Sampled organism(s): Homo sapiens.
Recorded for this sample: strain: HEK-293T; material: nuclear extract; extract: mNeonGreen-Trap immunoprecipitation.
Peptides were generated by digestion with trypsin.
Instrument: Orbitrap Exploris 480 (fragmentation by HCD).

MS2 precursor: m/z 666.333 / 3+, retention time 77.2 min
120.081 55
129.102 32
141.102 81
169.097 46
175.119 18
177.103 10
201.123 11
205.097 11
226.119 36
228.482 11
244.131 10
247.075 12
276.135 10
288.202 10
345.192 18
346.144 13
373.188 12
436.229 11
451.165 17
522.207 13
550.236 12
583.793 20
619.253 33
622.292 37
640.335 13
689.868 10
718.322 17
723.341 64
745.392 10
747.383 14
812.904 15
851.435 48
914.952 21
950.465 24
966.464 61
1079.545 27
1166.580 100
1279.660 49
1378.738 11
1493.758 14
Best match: PAGFMDVISIDKTGENFR (secure, 99%)
PTMs: none; Formula: C88H137N23O28S; Theoretical neutral mass: 1995.9724 Da; Protein's organism: Homo sapiens; Precursor neutral mass: 1995.977 Da; Cleavage: one end was not made by the enzyme
Interpreted peaks:
m/z 175.119: y1
m/z 436.229: y3
m/z 622.292: y5
m/z 723.341: y6
m/z 851.435: y7
m/z 966.464: y8
m/z 1079.545: y9
m/z 1166.580: y10
m/z 583.793: y10++
m/z 1279.660: y11
m/z 640.335: y11++
m/z 1378.738: y12
m/z 689.868: y12++
m/z 1493.758: y13
m/z 747.383: y13++
m/z 812.904: y14++
m/z 914.952: y16++
m/z 950.465: y17++
m/z 169.097: b2
m/z 226.119: b3
m/z 373.188: b4
m/z 619.253: b6
m/z 718.322: b7
m/z 141.102: a2
m/z 345.192: a4
m/z 177.103: GF-CO internal
m/z 201.123: IS internal
m/z 205.097: GF internal
m/z 244.131: DK internal
m/z 247.075: MD internal
m/z 276.135: AGF internal
m/z 346.144: MDV internal
m/z 451.165: GFMD internal
m/z 120.081: imm. F